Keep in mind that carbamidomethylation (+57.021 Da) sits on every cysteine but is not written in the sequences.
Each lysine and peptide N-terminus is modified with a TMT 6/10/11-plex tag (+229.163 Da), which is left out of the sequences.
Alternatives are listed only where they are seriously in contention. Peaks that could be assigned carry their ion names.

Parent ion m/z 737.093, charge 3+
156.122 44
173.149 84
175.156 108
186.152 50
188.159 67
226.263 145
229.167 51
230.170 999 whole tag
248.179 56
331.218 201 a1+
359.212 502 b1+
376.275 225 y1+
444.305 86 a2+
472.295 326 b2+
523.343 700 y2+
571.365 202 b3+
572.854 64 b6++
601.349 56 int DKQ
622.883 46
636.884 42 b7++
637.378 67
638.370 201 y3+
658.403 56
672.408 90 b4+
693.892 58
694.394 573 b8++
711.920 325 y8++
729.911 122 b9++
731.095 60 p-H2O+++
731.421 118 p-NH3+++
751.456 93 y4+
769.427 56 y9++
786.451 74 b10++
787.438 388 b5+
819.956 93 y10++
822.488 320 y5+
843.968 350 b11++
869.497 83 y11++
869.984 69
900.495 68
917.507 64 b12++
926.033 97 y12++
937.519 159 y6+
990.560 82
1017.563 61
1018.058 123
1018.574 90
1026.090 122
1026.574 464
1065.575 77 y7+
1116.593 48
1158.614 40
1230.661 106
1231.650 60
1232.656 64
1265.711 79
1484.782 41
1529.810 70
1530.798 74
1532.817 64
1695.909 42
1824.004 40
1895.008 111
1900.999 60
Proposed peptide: EIVTDKQDALDFK, probability 99%
PTMs: only the fixed ones
Calculated monoisotopic mass: 2208.2610 Da
Matched intensity: 71%
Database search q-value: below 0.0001
Source protein: Cyclin-dependent kinase 12 (CDK12, Q9NYV4)
Residues whose order the peaks leave open: none

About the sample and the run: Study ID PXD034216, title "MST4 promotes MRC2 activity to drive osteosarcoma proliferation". Derived from Homo sapiens. Recorded for this sample: strain: SaOS-2; material: osteosarcoma cells; tmt mix: MST4 overexpression and empty vector control, three replicates each. The enzyme used for digestion was trypsin. Spectra from Orbitrap Fusion, fragmentation method HCD.